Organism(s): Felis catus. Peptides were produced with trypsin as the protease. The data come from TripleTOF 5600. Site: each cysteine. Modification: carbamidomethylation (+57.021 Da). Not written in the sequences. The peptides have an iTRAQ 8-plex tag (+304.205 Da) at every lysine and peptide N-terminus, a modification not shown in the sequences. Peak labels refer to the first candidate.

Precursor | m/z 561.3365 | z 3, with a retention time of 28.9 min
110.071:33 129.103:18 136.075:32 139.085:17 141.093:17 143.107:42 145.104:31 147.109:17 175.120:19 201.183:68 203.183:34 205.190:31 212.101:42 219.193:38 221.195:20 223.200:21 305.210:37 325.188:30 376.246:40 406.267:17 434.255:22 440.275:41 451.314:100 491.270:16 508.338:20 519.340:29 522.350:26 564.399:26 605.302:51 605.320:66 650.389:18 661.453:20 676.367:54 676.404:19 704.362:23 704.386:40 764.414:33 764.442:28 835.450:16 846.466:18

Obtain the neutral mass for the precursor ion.
Mass (neutral) 1680.988 Da, computed as (m/z − 1.00728) × 3.

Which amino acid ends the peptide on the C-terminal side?
Lysine, i.e. K.

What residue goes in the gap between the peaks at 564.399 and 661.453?
The interval measures 97.054 and matches proline (P), residue mass 97.053.

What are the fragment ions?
[(451.314, "y1 +K"), (564.399, "y2 +L"), (661.453, "y3 +P"), (406.267, "b1 +T"), (519.340, "b2 +L"), (650.389, "b3 +M"), (764.442, "b4 +N"), (835.450, "b5 +A"), (305.210, "cleaved tag")]

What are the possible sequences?
TLMNAVSPLK, probability 99%

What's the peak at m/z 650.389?
m/z 650.389, ion b3, the first 3 residues (TLM), charge 1+.

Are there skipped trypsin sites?
None present.